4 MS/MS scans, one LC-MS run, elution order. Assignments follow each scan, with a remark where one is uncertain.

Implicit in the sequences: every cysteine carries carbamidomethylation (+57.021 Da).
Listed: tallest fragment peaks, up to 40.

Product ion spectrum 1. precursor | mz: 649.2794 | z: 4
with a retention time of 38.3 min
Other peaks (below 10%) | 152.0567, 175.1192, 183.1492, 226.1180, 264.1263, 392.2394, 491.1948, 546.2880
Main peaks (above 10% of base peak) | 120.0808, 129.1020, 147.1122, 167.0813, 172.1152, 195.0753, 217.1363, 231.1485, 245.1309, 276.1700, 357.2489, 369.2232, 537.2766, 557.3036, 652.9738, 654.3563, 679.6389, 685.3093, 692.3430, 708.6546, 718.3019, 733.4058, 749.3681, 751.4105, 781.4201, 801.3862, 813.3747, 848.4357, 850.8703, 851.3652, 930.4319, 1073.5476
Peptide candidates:
#1 KFPSPPHS[+79.9663]S[+79.9663]N[+0.9840]GHSPQDTSTSPIK (confidence 0.85)
#2 something unlisted (confidence 0.15)
Chemical formula: C105H162N30O43P2
Calculated monoisotopic mass: 2593.0887 Da
Share of listed intensity explained: 31%
Bonds covered: 8 of 22
Residues whose order the peaks leave open: K1-F2, P3-P5, H7-S13, P14-Q15, T17-S20, P21-I22
Peak identities: 147.1122 -> y1, 357.2489 -> y3, 733.4058 -> y7, 848.4357 -> y8, 1073.5476 -> y10, 537.2766 -> y10 2+, 276.1700 -> b2, 557.3036 -> b5, 654.3563 -> b6, 129.1020 -> y1-H2O, 120.0808 -> imm. F

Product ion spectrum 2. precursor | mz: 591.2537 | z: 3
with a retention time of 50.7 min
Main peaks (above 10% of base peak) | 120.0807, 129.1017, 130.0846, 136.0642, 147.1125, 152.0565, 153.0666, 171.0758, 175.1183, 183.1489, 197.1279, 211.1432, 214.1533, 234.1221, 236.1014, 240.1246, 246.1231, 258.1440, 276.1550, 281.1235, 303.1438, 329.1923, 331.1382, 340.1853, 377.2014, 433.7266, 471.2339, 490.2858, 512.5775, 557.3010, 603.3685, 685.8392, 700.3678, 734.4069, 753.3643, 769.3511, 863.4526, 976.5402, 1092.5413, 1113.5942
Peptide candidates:
#1 M[+15.9949]SS[+79.9663]PCHIEMILTEK (confidence 0.80)
#2 M[+15.9949]S[+79.9663]SPCHIEMILTEK (confidence 0.15)
Too few site-determining ions to place the modification firmly.
Peak identities (best match): 147.1125 -> y1, 276.1550 -> y2, 377.2014 -> y3, 490.2858 -> y4, 603.3685 -> y5, 734.4069 -> y6, 863.4526 -> y7, 976.5402 -> y8, 1113.5942 -> y9, 557.3010 -> y9 2+, 685.8392 -> y11 2+, 129.1017 -> y1-H2O, 130.0846 -> y1-NH3, 258.1440 -> y2-H2O, 171.0758 -> b2-CH4SO

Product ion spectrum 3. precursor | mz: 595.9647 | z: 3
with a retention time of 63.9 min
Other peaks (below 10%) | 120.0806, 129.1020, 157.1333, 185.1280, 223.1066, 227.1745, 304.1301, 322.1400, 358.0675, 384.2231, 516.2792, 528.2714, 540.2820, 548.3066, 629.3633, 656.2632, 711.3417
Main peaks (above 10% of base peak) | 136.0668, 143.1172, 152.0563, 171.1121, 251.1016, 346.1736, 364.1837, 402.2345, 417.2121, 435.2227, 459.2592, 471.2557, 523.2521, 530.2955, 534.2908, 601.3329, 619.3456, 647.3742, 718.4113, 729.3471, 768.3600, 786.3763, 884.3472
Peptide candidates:
#1 VASYLLAALGGNSS[+79.9663]PSAK (confidence 0.90)
#2 VASYLLAALGGNS[+79.9663]SPSAK (confidence 0.05)
Too few site-determining ions to place the modification firmly.
Chemical formula: C75H125N20O28P
Calculated monoisotopic mass: 1784.8710 Da
Share of listed intensity explained: 55%
Bonds covered: 7 of 17
Residues whose order the peaks leave open: V1-A2, S3-L5, A8-L9, G10-N12, S13-S14, P15-K18
Peak identities (best match): 402.2345 -> y4, 656.2632 -> y6, 884.3472 -> y9, 171.1121 -> b2, 534.2908 -> b5, 647.3742 -> b6, 718.4113 -> b7, 129.1020 -> y1-H2O, 384.2231 -> y4-H2O, 471.2557 -> y5-H3PO4, 729.3471 -> y8-H3PO4, 786.3763 -> y9-H3PO4, 516.2792 -> b5-H2O, 629.3633 -> b6-H2O, 143.1172 -> a2, 157.1333 -> int. LA-CO, 185.1280 -> int. LA, 223.1066 -> int. SY-CO, 227.1745 -> int. LL, 251.1016 -> int. SY, 304.1301 -> int. ASY-H2O, 322.1400 -> int. ASY, 346.1736 -> int. SYL-H2O, 364.1837 -> int. SYL, 435.2227 -> int. ASYL

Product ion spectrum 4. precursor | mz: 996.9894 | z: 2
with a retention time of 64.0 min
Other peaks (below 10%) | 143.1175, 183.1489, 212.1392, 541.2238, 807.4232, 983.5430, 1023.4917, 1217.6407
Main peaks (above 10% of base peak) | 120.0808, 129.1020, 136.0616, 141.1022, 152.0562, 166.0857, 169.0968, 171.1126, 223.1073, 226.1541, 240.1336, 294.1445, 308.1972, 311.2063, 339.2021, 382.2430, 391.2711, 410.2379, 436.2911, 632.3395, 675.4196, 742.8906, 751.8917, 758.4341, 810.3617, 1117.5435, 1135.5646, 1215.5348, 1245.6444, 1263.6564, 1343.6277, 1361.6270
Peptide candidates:
#1 KPPLPS[+79.9663]SASESSLPAAVAGF (confidence 0.30)
#2 KPPLPSS[+79.9663]ASESSLPAAVAGF (confidence 0.20)
#3 KPPLPSSAS[+79.9663]ESSLPAAVAGF (confidence 0.20)
#4 KPPLPSSASES[+79.9663]SLPAAVAGF (confidence 0.20)
#5 something unlisted (confidence 0.10)
Too few site-determining ions to place the modification firmly.
Peak identities (best match): 166.0857 -> y1, 223.1073 -> y2, 294.1445 -> y3, 632.3395 -> y7, 1135.5646 -> y12, 226.1541 -> b2, 436.2911 -> b4, 1361.6270 -> b13, 1117.5435 -> y12-H2O, 1263.6564 -> b13-H3PO4, 1343.6277 -> b13-H2O, 751.8917 -> b16-H3PO4 2+, 240.1336 -> int. PAA, 308.1972 -> int. PPL, 339.2021 -> int. PAAV, 410.2379 -> int. PAAVA, 120.0808 -> imm. F

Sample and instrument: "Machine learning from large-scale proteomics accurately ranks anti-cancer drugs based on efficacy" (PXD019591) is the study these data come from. In terms of species, the sample is from Homo sapiens. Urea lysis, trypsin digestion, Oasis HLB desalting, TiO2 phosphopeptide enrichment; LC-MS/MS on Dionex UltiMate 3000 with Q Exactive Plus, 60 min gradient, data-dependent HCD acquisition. Sample conditions: material: cancer cell line. enzyme=trypsin. Spectrometer: Q Exactive Plus.